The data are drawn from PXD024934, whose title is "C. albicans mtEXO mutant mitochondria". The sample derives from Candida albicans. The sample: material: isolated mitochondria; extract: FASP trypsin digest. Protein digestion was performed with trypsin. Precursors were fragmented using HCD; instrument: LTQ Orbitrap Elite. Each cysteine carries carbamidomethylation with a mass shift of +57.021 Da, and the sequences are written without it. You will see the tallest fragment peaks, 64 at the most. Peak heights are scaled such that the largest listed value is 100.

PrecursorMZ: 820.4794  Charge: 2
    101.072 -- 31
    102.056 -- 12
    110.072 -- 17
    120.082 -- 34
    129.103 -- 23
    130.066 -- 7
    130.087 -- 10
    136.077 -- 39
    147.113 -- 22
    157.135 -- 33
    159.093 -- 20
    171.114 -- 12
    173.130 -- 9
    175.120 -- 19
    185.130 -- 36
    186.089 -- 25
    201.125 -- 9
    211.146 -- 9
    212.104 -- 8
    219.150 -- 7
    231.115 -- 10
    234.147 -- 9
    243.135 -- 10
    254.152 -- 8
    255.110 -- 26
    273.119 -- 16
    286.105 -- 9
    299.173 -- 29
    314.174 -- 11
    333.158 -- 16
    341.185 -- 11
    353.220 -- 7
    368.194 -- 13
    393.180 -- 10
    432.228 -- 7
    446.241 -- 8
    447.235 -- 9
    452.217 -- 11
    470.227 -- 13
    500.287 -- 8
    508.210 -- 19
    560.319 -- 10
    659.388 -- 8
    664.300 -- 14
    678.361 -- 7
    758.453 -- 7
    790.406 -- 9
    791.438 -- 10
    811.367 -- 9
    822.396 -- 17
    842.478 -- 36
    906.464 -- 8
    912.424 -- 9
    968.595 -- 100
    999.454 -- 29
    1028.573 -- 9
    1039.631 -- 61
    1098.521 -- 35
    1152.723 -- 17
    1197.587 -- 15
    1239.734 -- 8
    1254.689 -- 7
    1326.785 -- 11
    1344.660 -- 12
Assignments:
968.595 → y9
1039.631 → y10
185.130 → b2
157.135 → a2
255.110 → int(ASN-H2O)
175.120 → y1
1152.723 → y11
273.119 → int(ASN)
470.227 → b5-H2O
102.056 → imm. E
1326.785 → y13
314.174 → b3
560.319 → y5
447.235 → y4
659.388 → y6
758.453 → y7
Possible identities:
  ALESSIAPIVVLASNR (prob. 0.99)
Calculated mass: 1638.9305 Da
Matched intensity: 36%
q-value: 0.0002
From protein: RuvB-like helicase 1 (RVB1, Q5A0W7)
Residues whose order the peaks leave open: A1-L2, P8-I9, A13-N15